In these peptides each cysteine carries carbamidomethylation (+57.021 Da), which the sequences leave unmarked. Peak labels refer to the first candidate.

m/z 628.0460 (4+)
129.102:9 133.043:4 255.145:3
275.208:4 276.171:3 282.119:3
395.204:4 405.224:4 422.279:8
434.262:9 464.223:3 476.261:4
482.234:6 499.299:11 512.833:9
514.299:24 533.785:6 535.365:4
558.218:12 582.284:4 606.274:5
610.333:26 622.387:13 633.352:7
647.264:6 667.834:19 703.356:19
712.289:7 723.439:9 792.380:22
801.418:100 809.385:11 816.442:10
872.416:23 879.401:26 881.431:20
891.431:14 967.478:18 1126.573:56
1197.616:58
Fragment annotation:
129.102: y_1-H2O
133.043: Imm-C(cam)
275.208: y_2
276.171: internal FK
405.224: internal PVAH
422.279: y_3
476.261: internal PVAHA
535.365: y_4
558.218: b_6-H2O
622.387: y_5
647.264: b_7
667.834: y_12++
703.356: y_13++
723.439: y_6
801.418: y_15++
881.431: y_16++
967.478: y_18++
1126.573: y_10
1197.616: y_11
Rank 1: QSSDSAATCPVAHASSNDTSLFKK - secure, 99%
Modifications: only the fixed ones
Formula: C103H165N31O40S
Calculated monoisotopic mass: 2508.1551 Da
Error: -0.1 ppm
From protein: Group 1 truncated hemoglobin (PPAR00522_LOCUS21162, A0A7S0VKG0)
Position in protein: 8-31
Order not fixed by the main ion series: Q1-A6, P10-V11, S15-D18

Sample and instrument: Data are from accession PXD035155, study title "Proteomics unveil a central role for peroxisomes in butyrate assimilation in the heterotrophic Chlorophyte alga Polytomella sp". Organism(s): Polytomella sp. SAG 198.80. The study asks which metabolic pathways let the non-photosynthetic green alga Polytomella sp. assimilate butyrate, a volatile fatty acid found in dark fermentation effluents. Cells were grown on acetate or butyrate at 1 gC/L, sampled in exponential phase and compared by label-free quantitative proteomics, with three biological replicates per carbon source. Conditions of this sample: strain: SAG 198.80; material: cells; medium: HBP medium with butyrate (1 gC/L); time: exponential growth phase. Proteolysis was carried out with trypsin. Instrument: Q Exactive HF.